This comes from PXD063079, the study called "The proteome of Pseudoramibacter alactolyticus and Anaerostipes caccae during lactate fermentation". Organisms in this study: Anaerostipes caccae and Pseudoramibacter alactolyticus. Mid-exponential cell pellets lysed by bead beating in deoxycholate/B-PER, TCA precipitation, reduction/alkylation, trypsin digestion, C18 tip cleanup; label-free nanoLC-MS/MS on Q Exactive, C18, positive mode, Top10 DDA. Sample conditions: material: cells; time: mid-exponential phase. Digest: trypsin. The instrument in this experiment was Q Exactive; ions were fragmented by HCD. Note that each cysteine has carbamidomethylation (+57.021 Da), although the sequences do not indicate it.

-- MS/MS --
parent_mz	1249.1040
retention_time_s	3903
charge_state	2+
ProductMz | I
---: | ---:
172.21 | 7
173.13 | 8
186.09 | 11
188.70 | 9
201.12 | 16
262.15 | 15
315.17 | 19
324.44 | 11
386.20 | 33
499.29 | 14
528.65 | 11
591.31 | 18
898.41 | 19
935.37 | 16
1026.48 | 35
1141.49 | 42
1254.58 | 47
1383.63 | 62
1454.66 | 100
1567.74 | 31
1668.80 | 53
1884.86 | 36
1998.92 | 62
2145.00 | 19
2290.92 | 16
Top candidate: SLNALNSETLAELDQCFSEISR
Est. probability: 99%
Molecular formula: C104H169N29O40S; Mass error: +5.3 ppm; Explained intensity: 87%; Bond coverage: 15 of 21; Protein match: short-chain-enoyl-CoA hydratase (crt, B0MIP1); Neutral mass: 2496.193 Da; Stretches of unproven order: S1-L2, S7-E8, C16-F17, S18-I20, S21-R22
Annotated peaks: a2 at 173.13; internal NA at 186.09; b2 at 201.12; y2 at 262.15; b3 at 315.17; b4 at 386.20; b5 at 499.29; y5 at 591.31; y7 at 898.41; y8 at 1026.48; y9 at 1141.49; y10 at 1254.58; y11 at 1383.63; y12 at 1454.66; y13 at 1567.74; y14 at 1668.80; y16 at 1884.86; y17 at 1998.92